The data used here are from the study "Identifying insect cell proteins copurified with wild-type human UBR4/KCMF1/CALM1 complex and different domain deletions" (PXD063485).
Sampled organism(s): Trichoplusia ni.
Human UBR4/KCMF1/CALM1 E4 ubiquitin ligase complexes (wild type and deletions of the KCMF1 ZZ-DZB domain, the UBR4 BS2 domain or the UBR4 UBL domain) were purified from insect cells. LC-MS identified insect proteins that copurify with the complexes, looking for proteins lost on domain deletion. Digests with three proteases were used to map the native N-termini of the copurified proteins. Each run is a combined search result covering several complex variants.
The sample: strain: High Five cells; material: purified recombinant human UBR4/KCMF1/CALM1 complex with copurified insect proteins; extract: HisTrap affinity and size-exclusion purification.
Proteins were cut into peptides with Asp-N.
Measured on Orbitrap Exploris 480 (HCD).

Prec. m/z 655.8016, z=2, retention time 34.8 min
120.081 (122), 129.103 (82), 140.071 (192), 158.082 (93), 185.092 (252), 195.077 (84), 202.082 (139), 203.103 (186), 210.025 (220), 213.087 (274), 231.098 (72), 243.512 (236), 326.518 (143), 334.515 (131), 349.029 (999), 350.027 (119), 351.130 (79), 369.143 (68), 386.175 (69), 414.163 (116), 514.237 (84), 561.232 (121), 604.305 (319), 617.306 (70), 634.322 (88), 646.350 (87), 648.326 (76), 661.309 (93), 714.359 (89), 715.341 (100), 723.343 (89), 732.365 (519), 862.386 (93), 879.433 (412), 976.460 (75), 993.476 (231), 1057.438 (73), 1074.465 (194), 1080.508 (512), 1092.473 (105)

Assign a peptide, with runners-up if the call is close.
ETSNFQNRDLS
Assignment confidence: almost certain, 99%

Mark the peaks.
- 604.305: y5
- 732.365: y6
- 879.433: y7
- 993.476: y8
- 1080.508: y9
- 231.098: b2
- 1092.473: b9
- 714.359: y6-18
- 715.341: y6-17
- 213.087: b2-18
- 414.163: b4-18
- 561.232: b5-18
- 1074.465: b9-18
- 203.103: a2
- 202.082: internal SN
- 514.237: internal QNRD
- 120.081: Imm-F

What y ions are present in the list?
y5, y6, y7, y8 and y9.

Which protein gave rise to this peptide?
Proteasome activator complex subunit 3 isoform X1 (LOC113498463, A0A7E5W0X8), residues 45 to 55.

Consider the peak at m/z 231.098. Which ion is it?
Ion: b2. m/z: 231.098. Corresponds to the first 2 residues (ET), charge 1+.